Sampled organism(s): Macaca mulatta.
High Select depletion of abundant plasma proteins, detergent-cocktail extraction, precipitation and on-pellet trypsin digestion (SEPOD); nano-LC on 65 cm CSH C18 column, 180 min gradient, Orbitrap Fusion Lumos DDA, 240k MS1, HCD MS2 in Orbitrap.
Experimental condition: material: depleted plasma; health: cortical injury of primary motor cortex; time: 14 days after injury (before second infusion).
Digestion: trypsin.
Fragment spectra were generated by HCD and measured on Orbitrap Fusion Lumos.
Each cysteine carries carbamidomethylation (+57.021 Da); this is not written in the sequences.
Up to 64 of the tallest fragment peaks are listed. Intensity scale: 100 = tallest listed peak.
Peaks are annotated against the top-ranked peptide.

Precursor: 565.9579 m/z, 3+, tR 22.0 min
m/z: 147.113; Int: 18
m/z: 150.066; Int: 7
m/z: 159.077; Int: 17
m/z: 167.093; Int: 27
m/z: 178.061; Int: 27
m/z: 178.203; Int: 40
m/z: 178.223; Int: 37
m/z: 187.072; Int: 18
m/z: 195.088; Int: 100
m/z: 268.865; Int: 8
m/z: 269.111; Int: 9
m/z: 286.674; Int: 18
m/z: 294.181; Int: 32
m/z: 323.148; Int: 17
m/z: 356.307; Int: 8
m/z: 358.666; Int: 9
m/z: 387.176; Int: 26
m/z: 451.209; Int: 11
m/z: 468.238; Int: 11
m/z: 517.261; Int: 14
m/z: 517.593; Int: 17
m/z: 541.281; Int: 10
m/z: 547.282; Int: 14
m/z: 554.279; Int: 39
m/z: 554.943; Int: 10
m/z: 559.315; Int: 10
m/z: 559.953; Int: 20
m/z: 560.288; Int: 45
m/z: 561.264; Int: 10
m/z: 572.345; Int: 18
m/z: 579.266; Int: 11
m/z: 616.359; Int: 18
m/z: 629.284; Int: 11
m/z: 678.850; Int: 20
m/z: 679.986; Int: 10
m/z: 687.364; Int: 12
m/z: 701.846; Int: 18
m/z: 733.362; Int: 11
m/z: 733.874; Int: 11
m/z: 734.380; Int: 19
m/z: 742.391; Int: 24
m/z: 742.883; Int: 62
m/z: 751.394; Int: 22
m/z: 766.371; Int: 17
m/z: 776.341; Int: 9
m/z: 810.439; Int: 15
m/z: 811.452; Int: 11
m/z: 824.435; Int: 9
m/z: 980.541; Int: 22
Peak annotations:
m/z 147.113: y(1)
m/z 167.093: a(2)
m/z 195.088: b(2)
m/z 294.181: y(2)
m/z 323.148: b(3)
m/z 358.666: b(6)++
m/z 387.176: b(7)++
m/z 451.209: b(4)
m/z 559.953: parent-H2O+++
m/z 560.288: parent-NH3+++
m/z 579.266: b(5)
m/z 616.359: y(5)
m/z 629.284: b(12)-NH3++
m/z 678.850: y(12)-NH3++
m/z 687.364: y(12)++
m/z 701.846: b(13)++
m/z 742.883: y(13)-NH3++
m/z 751.394: y(13)++
m/z 766.371: b(14)-H2O++
m/z 810.439: y(7)
m/z 980.541: y(9)
Top candidate: GHQQQHGLGHGHKFK
Confidence: 99%
Mods: none; Elemental formula: C74H110N28O19; Calculated mass: 1694.8502 Da; Precursor mass error: +1.0 ppm; Bond coverage: 10 of 14; From protein: Cystatin kininogen-type domain-containing protein (KNG1, G7MK69); Residues: 464-478; Observed mass: 1694.852 Da; Residues the ladder does not order: G1-H2, G9-H10, G11-K13